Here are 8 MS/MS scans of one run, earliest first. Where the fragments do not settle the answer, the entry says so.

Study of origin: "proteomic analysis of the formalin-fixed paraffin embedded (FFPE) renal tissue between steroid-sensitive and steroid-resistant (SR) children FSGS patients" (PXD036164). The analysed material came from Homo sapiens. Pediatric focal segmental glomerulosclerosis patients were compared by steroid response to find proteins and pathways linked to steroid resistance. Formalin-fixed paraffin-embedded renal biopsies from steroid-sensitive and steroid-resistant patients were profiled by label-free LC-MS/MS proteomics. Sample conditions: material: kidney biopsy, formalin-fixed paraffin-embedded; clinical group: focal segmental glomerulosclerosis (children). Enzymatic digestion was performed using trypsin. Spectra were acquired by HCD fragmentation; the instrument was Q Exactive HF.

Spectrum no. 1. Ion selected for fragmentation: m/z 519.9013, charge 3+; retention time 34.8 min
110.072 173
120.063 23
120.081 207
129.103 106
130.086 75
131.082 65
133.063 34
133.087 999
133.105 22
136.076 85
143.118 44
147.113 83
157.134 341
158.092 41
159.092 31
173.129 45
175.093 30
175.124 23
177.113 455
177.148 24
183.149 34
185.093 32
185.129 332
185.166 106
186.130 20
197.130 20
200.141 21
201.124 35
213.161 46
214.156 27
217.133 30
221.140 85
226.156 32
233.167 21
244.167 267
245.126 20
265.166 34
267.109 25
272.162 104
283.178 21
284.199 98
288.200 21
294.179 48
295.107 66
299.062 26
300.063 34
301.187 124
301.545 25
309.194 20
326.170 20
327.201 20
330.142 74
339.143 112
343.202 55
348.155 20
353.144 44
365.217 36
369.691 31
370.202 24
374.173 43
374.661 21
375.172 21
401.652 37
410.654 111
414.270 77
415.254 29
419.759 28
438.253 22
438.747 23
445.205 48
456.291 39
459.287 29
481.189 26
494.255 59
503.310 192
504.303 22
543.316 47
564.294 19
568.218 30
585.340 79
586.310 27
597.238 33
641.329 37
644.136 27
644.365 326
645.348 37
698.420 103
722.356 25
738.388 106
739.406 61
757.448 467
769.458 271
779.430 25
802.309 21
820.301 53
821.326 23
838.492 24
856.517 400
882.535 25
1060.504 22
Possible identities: {"[+27.9949]-EHWSHDPFEAFK": "uncertain"}
Assigned peaks: 110.072 (H immonium); 120.081 (F immonium); 129.103 (y1-H2O); 130.086 (y1-NH3); 147.113 (y1); 159.092 (W immonium); 267.109 (a2); 294.179 (y2); 295.107 (b2); 353.144 (b5^2); 365.217 (y3); 369.691 (y6^2); 401.652 (b6-H2O^2); 410.654 (b6^2); 481.189 (b3); 494.255 (y4); 568.218 (b4); 597.238 (b9^2); 641.329 (y5); 738.388 (y6); 820.301 (b6)

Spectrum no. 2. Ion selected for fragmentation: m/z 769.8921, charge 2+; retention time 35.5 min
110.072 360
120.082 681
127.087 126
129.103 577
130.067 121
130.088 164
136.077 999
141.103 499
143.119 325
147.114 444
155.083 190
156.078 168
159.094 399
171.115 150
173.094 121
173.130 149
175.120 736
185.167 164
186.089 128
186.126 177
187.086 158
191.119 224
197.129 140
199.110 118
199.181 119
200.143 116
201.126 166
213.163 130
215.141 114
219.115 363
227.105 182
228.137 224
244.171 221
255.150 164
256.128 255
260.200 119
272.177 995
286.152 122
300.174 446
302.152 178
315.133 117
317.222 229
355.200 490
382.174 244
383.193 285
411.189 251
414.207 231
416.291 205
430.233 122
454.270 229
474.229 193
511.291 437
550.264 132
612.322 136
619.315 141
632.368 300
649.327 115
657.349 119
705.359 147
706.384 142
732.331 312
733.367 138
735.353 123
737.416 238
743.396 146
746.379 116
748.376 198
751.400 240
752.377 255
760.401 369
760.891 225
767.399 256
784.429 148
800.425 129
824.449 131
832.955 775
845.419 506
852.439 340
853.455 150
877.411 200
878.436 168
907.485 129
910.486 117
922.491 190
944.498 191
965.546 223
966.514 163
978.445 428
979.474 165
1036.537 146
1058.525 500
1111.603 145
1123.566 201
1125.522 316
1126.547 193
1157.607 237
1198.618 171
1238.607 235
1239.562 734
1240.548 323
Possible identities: {"AFYVNVLNE[+57.0215]EQR": "uncertain", "AFYVNVLNEE[+57.0215]QR": "outside chance"}
Localization is not certain.
Assigned peaks (best match): 120.082 (F immonium); 136.077 (Y immonium); 175.120 (y1); 191.119 (a2); 219.115 (b2); 286.152 (y2-NH3); 382.174 (b3); 414.207 (y3-H2O); 732.331 (y5); 760.891 (prec-H2O^2); 845.419 (y6); 944.498 (y7); 1058.525 (y8); 1157.607 (y9)

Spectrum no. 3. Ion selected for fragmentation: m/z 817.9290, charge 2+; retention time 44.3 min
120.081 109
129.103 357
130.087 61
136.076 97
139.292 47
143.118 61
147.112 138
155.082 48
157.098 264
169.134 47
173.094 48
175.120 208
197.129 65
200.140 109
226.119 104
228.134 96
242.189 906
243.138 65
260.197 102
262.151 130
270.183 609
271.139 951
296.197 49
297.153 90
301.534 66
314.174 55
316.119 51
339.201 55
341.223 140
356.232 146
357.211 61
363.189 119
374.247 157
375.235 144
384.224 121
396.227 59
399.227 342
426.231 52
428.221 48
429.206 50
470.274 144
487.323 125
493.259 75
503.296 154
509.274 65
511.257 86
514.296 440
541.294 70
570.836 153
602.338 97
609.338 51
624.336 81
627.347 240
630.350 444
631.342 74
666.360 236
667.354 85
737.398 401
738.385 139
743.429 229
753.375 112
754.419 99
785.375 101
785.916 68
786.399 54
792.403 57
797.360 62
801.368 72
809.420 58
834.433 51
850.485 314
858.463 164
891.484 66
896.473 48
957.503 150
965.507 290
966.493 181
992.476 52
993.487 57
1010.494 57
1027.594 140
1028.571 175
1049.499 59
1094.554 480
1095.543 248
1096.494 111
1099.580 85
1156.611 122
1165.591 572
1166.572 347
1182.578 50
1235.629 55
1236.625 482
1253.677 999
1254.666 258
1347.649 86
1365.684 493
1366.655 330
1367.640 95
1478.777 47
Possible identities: {"K[+27.9949]LEAAEDIAYQLSR": "probable"}
Modified residues: formylation on K1
Molecular formula: C71H115N19O25
Explained intensity: 39%
Assigned peaks: 129.103 (a1); 136.076 (Y immonium); 175.120 (y1); 242.189 (a2); 262.151 (y2); 270.183 (b2); 314.174 (int. LEA); 375.235 (y3); 399.227 (b3); 503.296 (y4); 541.294 (b5); 666.360 (y5); 737.398 (y6); 785.375 (b7); 809.420 (prec-NH3^2); 850.485 (y7); 965.507 (y8); 1094.554 (y9); 1165.591 (y10); 1236.625 (y11); 1347.649 (y12-H2O); 1365.684 (y12); 1478.777 (y13)

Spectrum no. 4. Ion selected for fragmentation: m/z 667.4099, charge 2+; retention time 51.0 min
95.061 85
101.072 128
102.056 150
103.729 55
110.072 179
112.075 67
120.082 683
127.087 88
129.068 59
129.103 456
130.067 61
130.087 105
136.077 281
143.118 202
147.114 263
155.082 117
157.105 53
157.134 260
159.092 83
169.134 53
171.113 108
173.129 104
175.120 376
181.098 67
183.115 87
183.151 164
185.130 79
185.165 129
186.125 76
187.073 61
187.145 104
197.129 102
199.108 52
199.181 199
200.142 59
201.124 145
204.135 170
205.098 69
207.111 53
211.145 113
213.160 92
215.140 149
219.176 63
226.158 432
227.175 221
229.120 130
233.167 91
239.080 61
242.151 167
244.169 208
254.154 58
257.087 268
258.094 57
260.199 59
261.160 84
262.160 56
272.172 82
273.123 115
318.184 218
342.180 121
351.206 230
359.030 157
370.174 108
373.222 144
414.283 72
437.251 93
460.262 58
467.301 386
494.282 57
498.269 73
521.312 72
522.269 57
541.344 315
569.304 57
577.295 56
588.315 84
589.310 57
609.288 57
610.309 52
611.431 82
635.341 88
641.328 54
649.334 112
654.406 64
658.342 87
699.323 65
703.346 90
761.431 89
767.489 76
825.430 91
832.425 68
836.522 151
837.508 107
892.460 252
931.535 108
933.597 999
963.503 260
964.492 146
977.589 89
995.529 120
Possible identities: {"[+27.9949]-FPKPPQPIILR": "uncertain", "FPK[+27.9949]PPQPIILR": "outside chance"}
Localization is not certain.
Assigned peaks (best match): 101.072 (Q immonium); 120.082 (F immonium); 175.120 (y1); 273.123 (b2); 373.222 (a3); 467.301 (y8^2); 498.269 (b4); 611.431 (y5); 836.522 (y7); 933.597 (y8)

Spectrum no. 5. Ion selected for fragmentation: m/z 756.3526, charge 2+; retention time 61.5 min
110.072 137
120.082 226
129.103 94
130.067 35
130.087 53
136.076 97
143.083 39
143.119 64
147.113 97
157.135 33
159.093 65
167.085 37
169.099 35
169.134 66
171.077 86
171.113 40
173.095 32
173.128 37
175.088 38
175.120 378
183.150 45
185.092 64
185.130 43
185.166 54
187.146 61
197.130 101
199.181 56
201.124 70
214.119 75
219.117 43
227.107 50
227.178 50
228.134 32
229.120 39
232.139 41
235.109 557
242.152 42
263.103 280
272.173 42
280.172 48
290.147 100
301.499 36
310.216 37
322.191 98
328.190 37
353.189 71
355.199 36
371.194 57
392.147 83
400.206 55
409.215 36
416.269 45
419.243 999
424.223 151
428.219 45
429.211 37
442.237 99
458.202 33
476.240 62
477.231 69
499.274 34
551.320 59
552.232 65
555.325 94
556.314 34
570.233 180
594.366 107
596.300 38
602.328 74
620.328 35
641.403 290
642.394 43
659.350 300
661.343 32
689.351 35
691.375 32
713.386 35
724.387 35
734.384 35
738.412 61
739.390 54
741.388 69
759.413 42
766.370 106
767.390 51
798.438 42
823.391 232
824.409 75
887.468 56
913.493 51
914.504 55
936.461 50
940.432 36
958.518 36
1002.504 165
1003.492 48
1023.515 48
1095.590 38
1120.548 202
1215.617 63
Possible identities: {"DFEPSLGPVC[+47.9847]PFR": "probable"}
Modified residues: trioxidation on C10
Molecular formula: C67H98N16O22S
Explained intensity: 40%
Assigned peaks: 120.082 (F immonium); 175.120 (y1); 235.109 (a2); 263.103 (b2); 322.191 (y2); 355.199 (int. PSLG); 392.147 (b3); 419.243 (y3); 551.320 (int. PSLGPV); 570.233 (y4); 766.370 (y6); 823.391 (y7); 936.461 (y8); 1023.515 (y9); 1120.548 (y10)

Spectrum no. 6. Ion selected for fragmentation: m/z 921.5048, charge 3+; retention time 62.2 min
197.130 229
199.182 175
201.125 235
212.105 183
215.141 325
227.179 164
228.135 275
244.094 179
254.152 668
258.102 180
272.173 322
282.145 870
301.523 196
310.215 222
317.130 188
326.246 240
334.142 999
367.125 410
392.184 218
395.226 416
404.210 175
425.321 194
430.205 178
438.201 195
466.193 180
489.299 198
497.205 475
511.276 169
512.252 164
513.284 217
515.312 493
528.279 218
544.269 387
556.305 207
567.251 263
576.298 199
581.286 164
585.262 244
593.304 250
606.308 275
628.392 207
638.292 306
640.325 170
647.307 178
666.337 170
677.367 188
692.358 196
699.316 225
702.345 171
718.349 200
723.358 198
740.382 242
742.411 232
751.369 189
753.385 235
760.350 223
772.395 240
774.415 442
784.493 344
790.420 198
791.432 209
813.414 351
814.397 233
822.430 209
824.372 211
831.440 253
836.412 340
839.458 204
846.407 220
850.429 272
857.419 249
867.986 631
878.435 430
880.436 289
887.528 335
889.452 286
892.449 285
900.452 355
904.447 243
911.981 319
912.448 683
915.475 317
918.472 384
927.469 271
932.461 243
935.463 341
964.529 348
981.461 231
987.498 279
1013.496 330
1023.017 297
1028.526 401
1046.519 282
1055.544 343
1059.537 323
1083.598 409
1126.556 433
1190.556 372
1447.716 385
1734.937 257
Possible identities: no peptide assigned

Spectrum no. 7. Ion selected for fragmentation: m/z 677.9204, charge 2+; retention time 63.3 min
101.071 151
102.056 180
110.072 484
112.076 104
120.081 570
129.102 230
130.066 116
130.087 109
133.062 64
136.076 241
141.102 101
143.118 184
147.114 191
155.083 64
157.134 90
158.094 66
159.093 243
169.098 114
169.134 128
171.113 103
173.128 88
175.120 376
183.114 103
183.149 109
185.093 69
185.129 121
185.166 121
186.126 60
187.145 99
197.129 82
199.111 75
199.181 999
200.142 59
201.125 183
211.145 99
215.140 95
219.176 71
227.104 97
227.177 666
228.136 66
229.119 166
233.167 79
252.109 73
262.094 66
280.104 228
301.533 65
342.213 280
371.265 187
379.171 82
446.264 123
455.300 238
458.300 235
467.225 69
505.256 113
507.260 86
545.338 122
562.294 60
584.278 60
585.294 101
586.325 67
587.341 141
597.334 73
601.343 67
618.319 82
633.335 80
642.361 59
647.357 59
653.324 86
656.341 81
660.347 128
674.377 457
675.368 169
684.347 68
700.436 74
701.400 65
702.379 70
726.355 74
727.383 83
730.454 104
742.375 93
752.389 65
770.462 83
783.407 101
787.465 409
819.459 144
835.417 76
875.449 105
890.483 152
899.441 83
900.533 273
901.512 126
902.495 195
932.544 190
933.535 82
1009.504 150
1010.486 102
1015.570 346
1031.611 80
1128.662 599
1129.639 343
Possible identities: no peptide assigned

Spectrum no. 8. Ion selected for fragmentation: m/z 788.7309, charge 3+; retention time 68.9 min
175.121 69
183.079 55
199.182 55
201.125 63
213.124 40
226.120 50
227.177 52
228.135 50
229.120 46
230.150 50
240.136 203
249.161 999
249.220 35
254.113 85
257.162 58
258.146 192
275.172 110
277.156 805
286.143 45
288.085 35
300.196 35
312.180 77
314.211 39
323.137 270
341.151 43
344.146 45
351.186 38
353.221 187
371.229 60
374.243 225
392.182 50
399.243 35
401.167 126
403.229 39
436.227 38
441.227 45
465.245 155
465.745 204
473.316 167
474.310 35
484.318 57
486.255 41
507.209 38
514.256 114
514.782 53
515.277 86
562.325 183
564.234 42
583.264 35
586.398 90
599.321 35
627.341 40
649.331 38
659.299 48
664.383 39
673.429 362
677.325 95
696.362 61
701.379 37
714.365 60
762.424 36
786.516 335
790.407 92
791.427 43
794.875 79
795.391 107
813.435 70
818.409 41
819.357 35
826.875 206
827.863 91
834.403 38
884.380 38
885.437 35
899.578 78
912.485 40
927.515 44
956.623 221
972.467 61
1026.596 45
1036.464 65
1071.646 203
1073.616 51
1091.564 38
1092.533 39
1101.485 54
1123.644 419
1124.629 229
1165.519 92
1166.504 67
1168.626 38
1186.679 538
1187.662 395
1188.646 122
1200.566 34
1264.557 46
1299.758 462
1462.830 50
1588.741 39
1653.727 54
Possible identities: {"[+57.0215]-ISLLLDPGSFVESDM[+15.9949]FVEHR": "outside chance"}
Assigned peaks: 175.121 (y1); 230.150 (a2); 240.136 (b2-H2O); 258.146 (b2); 312.180 (y2); 353.221 (b3-H2O); 371.229 (b3); 441.227 (y3); 484.318 (b4); 583.264 (y9^2); 794.875 (y14-CH4SO^2); 826.875 (y14^2); 834.403 (y6); 884.380 (y15^2); 1036.464 (y8); 1165.519 (y9); 1200.566 (y10-CH4SO); 1264.557 (y10); 1588.741 (y14-CH4SO)